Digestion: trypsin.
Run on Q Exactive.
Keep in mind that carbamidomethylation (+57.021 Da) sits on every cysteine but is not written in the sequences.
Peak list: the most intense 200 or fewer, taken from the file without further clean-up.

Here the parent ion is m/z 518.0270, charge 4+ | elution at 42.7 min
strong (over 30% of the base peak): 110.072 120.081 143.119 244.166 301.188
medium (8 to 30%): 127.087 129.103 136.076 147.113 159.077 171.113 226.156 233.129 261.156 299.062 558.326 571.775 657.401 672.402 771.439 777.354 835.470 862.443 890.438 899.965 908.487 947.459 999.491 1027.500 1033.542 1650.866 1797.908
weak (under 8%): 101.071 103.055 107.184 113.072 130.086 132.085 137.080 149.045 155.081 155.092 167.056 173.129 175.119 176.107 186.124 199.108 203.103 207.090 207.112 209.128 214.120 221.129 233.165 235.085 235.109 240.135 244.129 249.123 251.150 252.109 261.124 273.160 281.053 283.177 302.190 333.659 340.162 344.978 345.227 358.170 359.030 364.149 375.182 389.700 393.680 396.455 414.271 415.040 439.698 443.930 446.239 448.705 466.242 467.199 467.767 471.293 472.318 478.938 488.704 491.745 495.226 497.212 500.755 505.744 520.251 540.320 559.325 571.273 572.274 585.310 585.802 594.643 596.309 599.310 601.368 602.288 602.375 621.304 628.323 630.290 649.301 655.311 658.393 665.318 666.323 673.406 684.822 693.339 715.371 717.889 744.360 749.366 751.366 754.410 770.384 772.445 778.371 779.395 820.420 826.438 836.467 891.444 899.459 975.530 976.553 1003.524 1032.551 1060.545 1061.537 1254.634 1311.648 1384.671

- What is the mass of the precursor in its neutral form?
  2068.079 Da, i.e. (m/z − 1.00728) × 4.

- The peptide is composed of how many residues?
  It contains 19 residues.

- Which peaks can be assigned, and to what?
  147.113 -> y1 | 244.166 -> y2 | 301.188 -> y3 | 414.271 -> y4 | 471.293 -> y5 | 558.326 -> y6 | 657.401 -> y7 | 771.439 -> y8 | 908.487 -> y9 | 717.889 -> y13(2+) | 478.938 -> y13(3+) | 1650.866 -> y15 | 1797.908 -> y16 | 899.459 -> y16(2+) | 159.077 -> b2 | 129.103 -> y1-18 | 130.086 -> y1-17 | 226.156 -> y2-18 | 283.177 -> y3-18 | 540.320 -> y6-18 | 754.410 -> y8-17 | 446.239 -> y9-17(2+) | 975.530 -> y18-18(2+) | 127.087 -> int. GP-28 | 143.119 -> int. GI-28 | 155.081 -> int. GP | 171.113 -> int. GI | 186.124 -> int. NV-28 | 214.120 -> int. NV | 221.129 -> int. FT-28 | 244.129 -> int. VSG | 249.123 -> int. FT | 251.150 -> int. LH | 252.109 -> int. HN | 358.170 -> int. NVSG | 364.149 -> int. FTD | 520.251 -> int. FTDR | 101.071 -> imm. Q | 110.072 -> imm. H | 120.081 -> imm. F | 302.190 -> y3 iso1 | 559.325 -> y6 iso1 | 772.445 -> y8 iso1

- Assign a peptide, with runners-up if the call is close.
  TGIFTDREQLHNVSGLGPK, probability 0.99